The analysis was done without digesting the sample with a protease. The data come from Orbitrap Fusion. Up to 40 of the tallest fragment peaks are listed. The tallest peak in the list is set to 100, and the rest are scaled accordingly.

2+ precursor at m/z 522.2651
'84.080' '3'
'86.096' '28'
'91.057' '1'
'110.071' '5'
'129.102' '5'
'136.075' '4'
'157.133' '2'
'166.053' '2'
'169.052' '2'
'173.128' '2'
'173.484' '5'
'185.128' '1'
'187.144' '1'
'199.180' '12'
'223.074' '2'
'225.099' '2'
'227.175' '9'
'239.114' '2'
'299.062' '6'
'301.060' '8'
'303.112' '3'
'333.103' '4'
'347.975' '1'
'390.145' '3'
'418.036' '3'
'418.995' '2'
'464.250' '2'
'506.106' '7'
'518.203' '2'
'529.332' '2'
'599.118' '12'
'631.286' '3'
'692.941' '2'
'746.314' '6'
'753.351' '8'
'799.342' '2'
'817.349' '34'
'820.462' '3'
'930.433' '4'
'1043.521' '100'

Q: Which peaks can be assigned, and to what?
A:
mz,ion
166.05,y_1
303.11,y_2
390.15,y_3
518.20,y_4
631.29,y_5
746.31,y_6
817.35,y_7
930.43,y_8
227.18,b_2
239.11,y_2-CH4SO
753.35,y_7-CH4SO
799.34,y_7-H2O
199.18,a_2
1043.52,precursor
86.10,immonium L/I
110.07,immonium H

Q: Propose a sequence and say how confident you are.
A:
- ILADIQSHM[Oxidation] [very high]

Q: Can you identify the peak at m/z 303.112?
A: mz=303.112; ion=y_2; description=the last 2 residues (HM), charge 1+